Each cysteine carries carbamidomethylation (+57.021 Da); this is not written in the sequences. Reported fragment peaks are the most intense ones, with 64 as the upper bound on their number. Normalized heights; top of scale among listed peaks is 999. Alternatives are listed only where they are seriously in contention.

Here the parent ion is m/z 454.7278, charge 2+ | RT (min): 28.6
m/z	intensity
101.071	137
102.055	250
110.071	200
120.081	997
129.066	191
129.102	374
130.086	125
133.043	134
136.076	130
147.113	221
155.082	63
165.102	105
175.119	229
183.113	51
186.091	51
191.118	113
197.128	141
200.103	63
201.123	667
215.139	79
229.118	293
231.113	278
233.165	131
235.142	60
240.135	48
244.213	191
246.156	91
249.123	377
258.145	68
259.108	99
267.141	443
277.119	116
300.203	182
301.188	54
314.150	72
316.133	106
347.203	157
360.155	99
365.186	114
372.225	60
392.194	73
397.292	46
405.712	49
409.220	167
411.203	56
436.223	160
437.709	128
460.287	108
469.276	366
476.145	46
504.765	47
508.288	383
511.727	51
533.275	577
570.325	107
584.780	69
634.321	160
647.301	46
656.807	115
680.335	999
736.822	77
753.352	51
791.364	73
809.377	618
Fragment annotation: y1 +R (175.119), y2 +A (246.156), y3 +Y (409.220), y4 +V (508.288), y6 +GD (680.335), y7 +E (809.377), b2 +VE (229.118), y3-NH3 (392.194), y7-H2O (791.364), a2 (201.123), a3 (258.145), imm(E) (102.055), imm(Y) (136.076)
Candidate: VEGDVYAR
Estimated probability: 0.99
Mods: none; Elemental formula: C39H61N11O14; Calculated mass: 907.4399 Da; Error: +1.2 ppm; Matched intensity: 34%; Backbone bonds with an ion: 6 of 7; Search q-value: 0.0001; Organism: Entamoeba histolytica; Order not shown by the fragments: G3-D4
Probably co-isolated: EFTPAM(ox)AK (2+, m/z 455.72): y1 (147.113), b2 (277.119), y3 (365.186), y4 (436.223), y5 (533.275), y6 (634.321)

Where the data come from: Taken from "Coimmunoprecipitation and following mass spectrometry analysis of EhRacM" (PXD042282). Sample species: Entamoeba histolytica HM-1:IMSS. Sample conditions: strain: HM-1:IMSS; material: trophozoites; genotype: HA-EhRacM overexpression; treatment: DSP crosslinking; medium: BIS medium; extract: anti-HA co-immunoprecipitation eluate. Cleaved with trypsin. The instrument in this experiment was Orbitrap Fusion Lumos.